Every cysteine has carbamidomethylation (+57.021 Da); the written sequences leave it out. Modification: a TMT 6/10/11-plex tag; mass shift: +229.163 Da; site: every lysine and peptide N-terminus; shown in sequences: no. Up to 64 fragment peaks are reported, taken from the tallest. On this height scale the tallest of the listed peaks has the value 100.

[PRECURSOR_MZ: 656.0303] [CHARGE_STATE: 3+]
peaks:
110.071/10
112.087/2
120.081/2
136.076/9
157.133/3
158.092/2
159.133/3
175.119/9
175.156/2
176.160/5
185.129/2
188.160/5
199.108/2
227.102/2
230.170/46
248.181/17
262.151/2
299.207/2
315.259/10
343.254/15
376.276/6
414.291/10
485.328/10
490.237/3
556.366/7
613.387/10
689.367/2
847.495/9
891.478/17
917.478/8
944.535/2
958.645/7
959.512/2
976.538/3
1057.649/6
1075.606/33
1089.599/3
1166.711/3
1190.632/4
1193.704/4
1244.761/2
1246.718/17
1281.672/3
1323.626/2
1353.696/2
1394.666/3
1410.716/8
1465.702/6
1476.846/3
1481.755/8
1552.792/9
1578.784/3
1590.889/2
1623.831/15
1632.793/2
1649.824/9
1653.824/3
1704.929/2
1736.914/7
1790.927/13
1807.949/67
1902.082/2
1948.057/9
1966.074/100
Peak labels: 112.087 imm(R-17); 136.076 imm(Y); 158.092 y1-17; 175.119 y1; 230.170 intact tag; 262.151 y2; 315.259 a1; 343.254 b1; 414.291 b2; 485.328 b3; 490.237 y4; 556.366 b4; 613.387 b5; 847.495 y5; 891.478 b7; 959.512 y6-17; 976.538 y6; 1075.606 y7; 1190.632 y8; 1353.696 y9; 1410.716 y10; 1476.846 b10; 1481.755 y11; 1552.792 y12; 1590.889 b11; 1623.831 y13; 1704.929 b12; 1966.074 p
Candidate peptides:
#1 LAAAGYDVEKNNSR	secure, 99%
Modified residues: only the fixed ones; Chemical formula: C79[13C]8H142N22[15N]2O27; Calculated mass: 1965.0685 Da; Mass error: +0.3 ppm; Explained intensity: 59%; Bond coverage: 13 of 13; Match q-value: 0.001; Cleavage: one end was not made by the enzyme

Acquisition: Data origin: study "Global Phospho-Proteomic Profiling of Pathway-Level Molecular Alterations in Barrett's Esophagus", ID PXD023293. The sample was obtained from Homo sapiens. Sample details: material: esophageal biopsy; multiplexed: Barrett's esophagus, paired adjacent normal and non-Barrett's control biopsies. Protease for the digest: trypsin. Run on Q Exactive HF-X. Peaks come from MaxQuant's processed lists, in which most multiply charged fragments are given as 1+.